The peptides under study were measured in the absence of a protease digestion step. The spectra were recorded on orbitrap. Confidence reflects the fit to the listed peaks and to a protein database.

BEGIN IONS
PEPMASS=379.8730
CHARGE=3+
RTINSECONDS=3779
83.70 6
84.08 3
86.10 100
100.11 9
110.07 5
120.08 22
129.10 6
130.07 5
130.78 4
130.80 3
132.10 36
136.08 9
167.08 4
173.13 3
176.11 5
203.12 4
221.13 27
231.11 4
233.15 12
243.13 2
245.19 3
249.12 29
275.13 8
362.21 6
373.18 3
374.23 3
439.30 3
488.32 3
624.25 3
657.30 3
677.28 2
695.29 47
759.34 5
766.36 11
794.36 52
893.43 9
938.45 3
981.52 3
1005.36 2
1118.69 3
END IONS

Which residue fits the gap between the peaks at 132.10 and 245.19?
The gap amounts to 113.09; the matching residue is leucine or isoleucine (L/I) at residue mass 113.08.

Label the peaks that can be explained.
y1 +L 132.10, y2 +I 245.19, b2 +HH 275.13, b5 +YEG 624.25, b6 +A 695.29, b7 +V 794.36, b8 +V 893.43, b6-H2O 677.28, a7 766.36, Imm-L/I 86.10, Imm-H 110.07, Imm-Y 136.08

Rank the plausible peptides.
HHYEGAVVIL
Confidence: 0.99

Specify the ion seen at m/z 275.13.
The annotation at m/z 275.13 is b2, which stands for the first 2 residues (HH), charge 1+.

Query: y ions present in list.
y1 and y2.

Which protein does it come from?
GMP synthase [glutamine-hydrolyzing] (GMPS, P49915), residues 22 to 31.

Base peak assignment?
The ion observed at m/z 86.10 is Imm-L/I. It represents the immonium ion of leucine or isoleucine.